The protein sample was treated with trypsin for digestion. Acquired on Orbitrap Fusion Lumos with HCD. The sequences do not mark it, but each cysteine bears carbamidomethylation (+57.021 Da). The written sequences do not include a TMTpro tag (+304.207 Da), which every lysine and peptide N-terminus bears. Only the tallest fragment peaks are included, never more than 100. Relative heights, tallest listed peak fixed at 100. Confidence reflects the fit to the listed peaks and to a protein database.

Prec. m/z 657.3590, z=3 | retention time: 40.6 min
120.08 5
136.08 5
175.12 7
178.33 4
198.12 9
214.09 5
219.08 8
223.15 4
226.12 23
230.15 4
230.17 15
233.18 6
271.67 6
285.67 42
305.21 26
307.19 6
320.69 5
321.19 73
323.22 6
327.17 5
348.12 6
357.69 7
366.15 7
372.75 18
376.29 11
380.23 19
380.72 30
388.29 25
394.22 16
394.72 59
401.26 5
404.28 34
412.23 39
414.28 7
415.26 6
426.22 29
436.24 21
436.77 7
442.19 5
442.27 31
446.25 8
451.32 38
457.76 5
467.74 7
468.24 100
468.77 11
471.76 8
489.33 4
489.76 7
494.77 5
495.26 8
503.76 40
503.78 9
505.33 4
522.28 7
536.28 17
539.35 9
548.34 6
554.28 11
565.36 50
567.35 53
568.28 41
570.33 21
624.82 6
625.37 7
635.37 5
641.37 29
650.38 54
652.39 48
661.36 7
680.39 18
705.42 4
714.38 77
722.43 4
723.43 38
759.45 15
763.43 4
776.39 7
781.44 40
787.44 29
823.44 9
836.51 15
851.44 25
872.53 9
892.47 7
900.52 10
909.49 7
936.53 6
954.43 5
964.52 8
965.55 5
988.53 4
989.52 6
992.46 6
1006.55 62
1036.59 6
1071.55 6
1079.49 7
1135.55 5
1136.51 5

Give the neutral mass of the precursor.
1969.055 Da, which is the difference m/z − 1.00728 multiplied by 3.

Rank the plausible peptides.
VYM(+15.99)HLPQTDNK
Certainty: 0.99

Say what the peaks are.
Y immonium (136.08), tag ion (305.21), int(PQT) (327.17), a1 (376.29), b1 (404.28), b4++ (426.22), int(PQTD) (442.19), y5-H2O++ (446.25), y1 (451.32), y6-H2O++ (494.77), y6-NH3++ (495.26), y6++ (503.78), b6-H2O++ (522.28), a2 (539.35), y2-NH3 (548.34), y2 (565.36), b2 (567.35), b3-CH4SO (650.38), y3 (680.39), b3 (714.38), y4-H2O (763.43), y4 (781.44), b4-CH4SO (787.44), a4 (823.44), b4 (851.44), y5-NH3 (892.47), b5-CH4SO (900.52), y5 (909.49), a5 (936.53), b5 (964.52), y6-H2O (988.53), y6-NH3 (989.52), y6 (1006.55)
Probably co-isolated: HQAFM(+15.99)AELASNK, 3+, precursor 657.69. Ions: b2 (570.33), b3 (641.37), y3 (652.39), y4 (723.43), y5 (836.51), y6 (965.55), y7 (1036.59), b7 (1135.55)